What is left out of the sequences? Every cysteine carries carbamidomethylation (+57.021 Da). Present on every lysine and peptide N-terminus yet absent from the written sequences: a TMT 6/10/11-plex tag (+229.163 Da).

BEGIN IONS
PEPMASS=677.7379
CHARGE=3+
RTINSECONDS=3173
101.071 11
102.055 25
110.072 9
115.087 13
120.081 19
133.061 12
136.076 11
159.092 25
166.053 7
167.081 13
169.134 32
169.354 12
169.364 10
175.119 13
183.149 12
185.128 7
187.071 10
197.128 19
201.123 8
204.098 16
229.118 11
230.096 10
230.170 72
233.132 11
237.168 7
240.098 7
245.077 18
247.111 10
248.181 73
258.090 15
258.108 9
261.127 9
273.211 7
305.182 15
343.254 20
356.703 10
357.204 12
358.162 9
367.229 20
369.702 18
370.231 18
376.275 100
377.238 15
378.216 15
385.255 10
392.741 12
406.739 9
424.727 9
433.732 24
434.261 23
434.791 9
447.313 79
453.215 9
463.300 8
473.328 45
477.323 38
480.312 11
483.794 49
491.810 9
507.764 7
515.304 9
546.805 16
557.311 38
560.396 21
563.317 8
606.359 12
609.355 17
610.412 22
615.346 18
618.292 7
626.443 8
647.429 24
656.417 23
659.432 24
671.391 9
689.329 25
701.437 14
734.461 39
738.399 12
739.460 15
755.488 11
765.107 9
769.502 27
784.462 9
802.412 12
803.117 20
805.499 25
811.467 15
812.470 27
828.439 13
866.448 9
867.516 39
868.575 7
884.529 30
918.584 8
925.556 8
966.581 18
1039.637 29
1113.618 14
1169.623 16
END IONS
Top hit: LPGLEQVM(+15.99)IASSLAK - 0.99
Mods: oxidation on M8 | Molecular formula: C85[13C]8H161N19[15N]2O26S | Theoretical neutral mass: 2030.1851 Da | Precursor error: +3.3 ppm | Explained intensity: 29% | Backbone bonds with an ion: 12 of 14 | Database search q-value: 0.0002
Ion assignments:
- 376.275: y1
- 447.313: y2
- 230.170: cleaved tag
- 734.461: y5
- 867.516: b6
- 102.055: imm. E
- 805.499: y6
- 647.429: y4
- 610.412: b4
- 560.396: y3
- 343.254: b1
- 966.581: b7
- 739.460: b5
- 1113.618: b8
- 101.071: imm. Q
- 918.584: y7

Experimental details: Source organism: Oceanidesulfovibrio marinus. Digestion of the proteins employed trypsin. Setup: Q Exactive Plus, HCD.